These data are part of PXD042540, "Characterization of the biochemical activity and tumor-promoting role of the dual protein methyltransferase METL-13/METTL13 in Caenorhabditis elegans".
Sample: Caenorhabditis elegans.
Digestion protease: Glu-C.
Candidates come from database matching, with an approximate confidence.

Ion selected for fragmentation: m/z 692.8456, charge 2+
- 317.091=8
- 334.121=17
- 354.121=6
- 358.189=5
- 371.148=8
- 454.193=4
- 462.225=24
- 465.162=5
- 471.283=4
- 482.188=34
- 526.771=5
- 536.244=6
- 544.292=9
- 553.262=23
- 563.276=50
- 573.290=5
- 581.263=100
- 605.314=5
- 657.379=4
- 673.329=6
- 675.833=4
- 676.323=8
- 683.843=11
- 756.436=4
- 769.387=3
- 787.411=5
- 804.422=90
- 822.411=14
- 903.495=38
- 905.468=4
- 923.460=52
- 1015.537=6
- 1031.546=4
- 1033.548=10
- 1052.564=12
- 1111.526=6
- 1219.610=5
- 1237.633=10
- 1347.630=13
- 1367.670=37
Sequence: (-17.03)-QQNQVLQTKWE
Confidence: 0.99
Modifications: cyclisation to pyroglutamate on the N-terminus
Bonds covered: 7 of 10
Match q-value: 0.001
Measured neutral mass: 1383.677 Da
Order not fixed by the main ion series: Q1-Q2, L6-Q7, K9-W10
Explained peaks: 563.276: y4, 573.290: y9^2+, 581.263: b5, 673.329: y5-H2O, 683.843: p-H2O^2+, 787.411: y6-NH3, 804.422: y6, 822.411: b7, 903.495: y7, 923.460: b8, 1031.546: y8, 1033.548: b9-H2O, 1219.610: b10-H2O, 1237.633: b10